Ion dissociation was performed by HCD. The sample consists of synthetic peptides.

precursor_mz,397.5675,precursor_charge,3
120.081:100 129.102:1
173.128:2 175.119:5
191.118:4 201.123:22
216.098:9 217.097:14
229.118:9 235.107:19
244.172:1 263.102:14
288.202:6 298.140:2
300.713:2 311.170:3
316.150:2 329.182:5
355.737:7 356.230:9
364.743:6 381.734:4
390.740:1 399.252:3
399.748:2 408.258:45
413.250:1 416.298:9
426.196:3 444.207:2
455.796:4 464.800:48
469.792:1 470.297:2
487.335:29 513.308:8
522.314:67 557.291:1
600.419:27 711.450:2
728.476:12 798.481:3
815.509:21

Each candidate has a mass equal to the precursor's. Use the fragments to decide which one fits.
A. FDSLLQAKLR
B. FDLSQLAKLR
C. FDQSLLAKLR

(B)
Compare the matched b and y ions: 10 for A, 14 for B and 10 for C.

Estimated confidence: high
Matched peaks: {"imm F": 120.08, "int LS-CO": 173.13, "y1+": 175.12, "int LS": 201.12, "int SQ": 216.10, "int DL": 229.12, "a2+": 235.11, "y4++": 244.17, "b2+": 263.10, "y2+": 288.20, "int DLS-H2O": 298.14, "y5++": 300.71, "int LSQ-H2O": 311.17, "int DLS": 316.15, "int LSQ": 329.18, "y6-NH3++": 356.23, "y6++": 364.74, "y7-H2O++": 399.25, "y7-NH3++": 399.75, "y7++": 408.26, "y3+": 416.30, "int DLSQ": 444.21, "y8-H2O++": 455.80, "y8++": 464.80, "y4+": 487.34, "y9-H2O++": 513.31, "y9++": 522.31, "y5+": 600.42, "y6-NH3+": 711.45, "y6+": 728.48, "y7-NH3+": 798.48, "y7+": 815.51}